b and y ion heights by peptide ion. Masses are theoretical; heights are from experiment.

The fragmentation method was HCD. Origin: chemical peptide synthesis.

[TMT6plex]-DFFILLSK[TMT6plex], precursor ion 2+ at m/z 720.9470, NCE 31
Peak: 345.20 / 709 (b1)
Peak: 376.28 / 420 (y1)
Peak: 463.31 / 789 (y2)
Peak: 492.27 / 500 (b2)
Peak: 576.39 / 799 (y3)
Peak: 639.33 / 869 (b3)
Peak: 689.48 / 999 (y4)
Peak: 752.42 / 919 (b4)
Peak: 802.56 / 569 (y5)
Peak: 865.50 / 729 (b5)
Peak: 949.63 / 400 (y6)
Peak: 978.59 / 509 (b6)
Peak: 1065.62 / 210 (b7)
Peak: 1096.70 / 370 (y7)

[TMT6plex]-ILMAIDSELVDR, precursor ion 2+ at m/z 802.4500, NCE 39
Peak: 175.12 / 999 (y1)
Peak: 290.15 / 90 (y2)
Peak: 343.25 / 869 (b1)
Peak: 389.21 / 50 (y3)
Peak: 456.34 / 549 (b2)
Peak: 502.30 / 240 (y4)
Peak: 587.38 / 400 (b3)
Peak: 631.34 / 30 (y5)
Peak: 658.42 / 450 (b4)
Peak: 718.37 / 869 (y6)
Peak: 771.50 / 170 (b5)
Peak: 833.40 / 110 (y7)
Peak: 886.53 / 360 (b6)
Peak: 946.48 / 110 (y8)
Peak: 973.56 / 80 (b7)
Peak: 1017.52 / 220 (y9)
Peak: 1102.60 / 230 (b8)
Peak: 1148.56 / 260 (y10)
Peak: 1215.69 / 80 (b9)
Peak: 1261.65 / 430 (y11)
Peak: 1314.75 / 20 (b10)
Peak: 1429.78 / 80 (b11)

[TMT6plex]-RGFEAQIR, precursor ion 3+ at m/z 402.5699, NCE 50
Peak: 175.12 / 999 (y1)
Peak: 193.64 / 220 (b1 2+)
Peak: 222.15 / 150 (b2 2+)
Peak: 288.20 / 180 (y2)
Peak: 295.68 / 100 (b3 2+)
Peak: 360.21 / 370 (b4 2+)
Peak: 382.21 / 60 (y6 2+)
Peak: 386.27 / 60 (b1)
Peak: 395.72 / 30 (b5 2+)
Peak: 416.26 / 100 (y3)
Peak: 443.29 / 40 (b2)
Peak: 459.75 / 20 (b6 2+)
Peak: 487.30 / 200 (y4)
Peak: 590.36 / 70 (b3)
Peak: 616.34 / 60 (y5)
Peak: 719.40 / 140 (b4)
Peak: 763.41 / 30 (y6)
Peak: 790.44 / 30 (b5)
Peak: 820.43 / 40 (y7)

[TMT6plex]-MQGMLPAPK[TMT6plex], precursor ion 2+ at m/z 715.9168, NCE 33
Peak: 361.21 / 260 (b1)
Peak: 376.28 / 280 (y1)
Peak: 473.33 / 999 (y2)
Peak: 489.27 / 200 (b2)
Peak: 544.37 / 90 (y3)
Peak: 546.29 / 140 (b3)
Peak: 641.42 / 969 (y4)
Peak: 677.33 / 549 (b4)
Peak: 754.50 / 170 (y5)
Peak: 790.42 / 669 (b5)
Peak: 885.54 / 30 (y6)
Peak: 887.47 / 30 (b6)
Peak: 942.56 / 110 (y7)
Peak: 958.51 / 230 (b7)
Peak: 1055.56 / 20 (b8)
Peak: 1070.62 / 90 (y8)

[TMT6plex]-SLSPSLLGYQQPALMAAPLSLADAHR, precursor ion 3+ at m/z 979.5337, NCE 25
Peak: 175.12 / 7 (y1)
Peak: 383.21 / 7 (y3)
Peak: 430.29 / 3 (b2)
Peak: 490.27 / 12 (y9 2+)
Peak: 498.24 / 3 (y4)
Peak: 517.32 / 14 (b3)
Peak: 525.79 / 6 (y10 2+)
Peak: 569.28 / 4 (y5)
Peak: 626.83 / 4 (y12 2+)
Peak: 682.36 / 4 (y6)
Peak: 683.37 / 4 (y13 2+)
Peak: 701.40 / 5 (b5)
Peak: 767.41 / 28 (y15 2+)
Peak: 769.40 / 5 (y7)
Peak: 814.49 / 21 (b6)
Peak: 882.48 / 5 (y8)
Peak: 927.57 / 36 (b7)
Peak: 979.53 / 999 (y9)
Peak: 984.59 / 32 (b8)
Peak: 1005.51 / 3 (y19 2+)
Peak: 1050.57 / 34 (y10)
Peak: 1121.61 / 35 (y11)
Peak: 1147.66 / 29 (b9)
Peak: 1252.65 / 31 (y12)
Peak: 1275.71 / 24 (b10)
Peak: 1365.73 / 11 (y13)
Peak: 1403.77 / 45 (b11)
Peak: 1436.77 / 3 (y14)
Peak: 1533.82 / 42 (y15)
Peak: 1571.86 / 4 (b13)
Peak: 1661.88 / 4 (y16)

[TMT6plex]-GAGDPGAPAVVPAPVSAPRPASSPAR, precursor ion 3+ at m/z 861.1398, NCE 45
Peak: 172.11 / 20 (y3 2+)
Peak: 175.12 / 190 (y1)
Peak: 287.19 / 90 (b1)
Peak: 343.21 / 40 (y3)
Peak: 358.23 / 80 (b2)
Peak: 415.25 / 80 (b3)
Peak: 430.24 / 20 (y4)
Peak: 469.76 / 10 (y9 2+)
Peak: 505.28 / 30 (y10 2+)
Peak: 517.27 / 20 (y5)
Peak: 530.28 / 999 (b4)
Peak: 548.80 / 10 (y11 2+)
Peak: 627.33 / 20 (b5)
Peak: 646.86 / 30 (y13 2+)
Peak: 684.35 / 280 (b6)
Peak: 685.36 / 170 (y7)
Peak: 730.90 / 80 (y15 2+)
Peak: 755.39 / 470 (b7)
Peak: 780.44 / 20 (y16 2+)
Peak: 852.44 / 30 (b8)
Peak: 914.02 / 20 (y19 2+)
Peak: 923.48 / 120 (b9)
Peak: 938.52 / 10 (y9)
Peak: 949.53 / 20 (y20 2+)
Peak: 1022.55 / 40 (b10)
Peak: 1026.57 / 40 (y22 2+)
Peak: 1121.62 / 10 (b11)
Peak: 1292.71 / 10 (y13)
Peak: 1460.80 / 40 (y15)

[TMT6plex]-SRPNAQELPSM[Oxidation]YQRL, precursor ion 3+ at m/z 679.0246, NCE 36
Peak: 237.16 / 53 (b2 2+)
Peak: 288.20 / 26 (y2)
Peak: 378.22 / 105 (b5 2+)
Peak: 416.26 / 26 (y3)
Peak: 442.25 / 158 (b6 2+)
Peak: 455.73 / 131 (y7 2+)
Peak: 473.30 / 26 (b2)
Peak: 506.77 / 999 (b7 2+)
Peak: 563.31 / 736 (b8 2+)
Peak: 579.32 / 79 (y4)
Peak: 611.84 / 53 (b9 2+)
Peak: 655.36 / 289 (b10 2+)
Peak: 728.87 / 79 (b11 2+)
Peak: 733.36 / 79 (y12 2+)
Peak: 755.44 / 26 (b5)
Peak: 810.41 / 26 (b12 2+)
Peak: 813.39 / 53 (y6)
Peak: 910.45 / 237 (y7)
Peak: 1012.54 / 131 (b7)
Peak: 1125.62 / 105 (b8)

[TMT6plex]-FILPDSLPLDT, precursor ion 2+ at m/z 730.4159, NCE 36
Peak: 235.09 / 50 (y2)
Peak: 348.18 / 30 (y3)
Peak: 377.24 / 230 (b1)
Peak: 445.23 / 290 (y4)
Peak: 490.32 / 509 (b2)
Peak: 603.41 / 999 (b3)
Peak: 815.49 / 470 (b5)
Peak: 902.52 / 759 (b6)
Peak: 1015.60 / 370 (b7)

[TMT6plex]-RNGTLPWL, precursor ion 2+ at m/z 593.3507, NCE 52
Peak: 132.10 / 117 (y1)
Peak: 318.18 / 433 (y2)
Peak: 329.70 / 616 (b4 2+)
Peak: 386.27 / 699 (b1)
Peak: 415.23 / 83 (y3)
Peak: 434.76 / 100 (b6 2+)
Peak: 500.31 / 150 (b2)
Peak: 557.34 / 483 (b3)
Peak: 658.38 / 999 (b4)
Peak: 771.47 / 183 (b5)

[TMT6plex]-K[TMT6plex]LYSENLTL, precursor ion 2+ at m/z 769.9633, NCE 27
Peak: 233.15 / 70 (y2)
Peak: 475.81 / 20 (b4 2+)
Peak: 540.33 / 90 (b5 2+)
Peak: 587.43 / 30 (b1)
Peak: 597.35 / 420 (b6 2+)
Peak: 653.89 / 999 (b7 2+)
Peak: 700.51 / 20 (b2)
Peak: 704.42 / 939 (b8 2+)
Peak: 863.58 / 20 (b3)
Peak: 1079.65 / 20 (b5)
Peak: 1193.69 / 30 (b6)
Peak: 1306.78 / 20 (b7)